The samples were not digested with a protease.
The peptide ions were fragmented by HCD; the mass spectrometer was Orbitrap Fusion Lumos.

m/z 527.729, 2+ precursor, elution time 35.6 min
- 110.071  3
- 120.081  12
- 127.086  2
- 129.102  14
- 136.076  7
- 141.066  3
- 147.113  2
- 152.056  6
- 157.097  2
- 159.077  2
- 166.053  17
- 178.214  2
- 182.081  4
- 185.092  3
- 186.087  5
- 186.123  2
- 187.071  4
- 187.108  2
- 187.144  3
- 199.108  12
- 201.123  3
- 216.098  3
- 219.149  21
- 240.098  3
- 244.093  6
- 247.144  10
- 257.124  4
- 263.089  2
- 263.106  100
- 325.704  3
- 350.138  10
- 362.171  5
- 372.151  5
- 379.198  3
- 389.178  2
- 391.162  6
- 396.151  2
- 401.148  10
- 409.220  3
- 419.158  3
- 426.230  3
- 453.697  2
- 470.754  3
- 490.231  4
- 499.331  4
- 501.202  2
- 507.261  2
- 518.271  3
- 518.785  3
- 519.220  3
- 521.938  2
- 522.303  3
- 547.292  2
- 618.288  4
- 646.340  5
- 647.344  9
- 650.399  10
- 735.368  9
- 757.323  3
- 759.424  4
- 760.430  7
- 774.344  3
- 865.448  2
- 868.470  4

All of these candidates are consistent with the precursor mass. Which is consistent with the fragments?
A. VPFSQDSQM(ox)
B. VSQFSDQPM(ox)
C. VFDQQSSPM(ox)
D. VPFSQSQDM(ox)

Candidate C. The matched b and y ions number 1 for A, 4 for B, 7 for C and 1 for D.

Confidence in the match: 99%
Explained peaks:
m/z 263.11: y2+
m/z 219.15: a2+
m/z 166.05: y1+
m/z 199.11: y2-CH4SO+
m/z 120.08: F immonium
m/z 350.14: y3+
m/z 247.14: b2+
m/z 244.09: int. DQ
m/z 391.16: int. FDQ
m/z 372.15: int. DQQ
m/z 362.17: b3+
m/z 490.23: b4+
m/z 257.12: int. QQ
m/z 618.29: b5+
m/z 185.09: int. SP
m/z 419.16: y4-H2O+
m/z 519.22: prec-NH3++
m/z 774.34: b7-H2O+
m/z 216.10: int. QS
m/z 157.10: int. SP-CO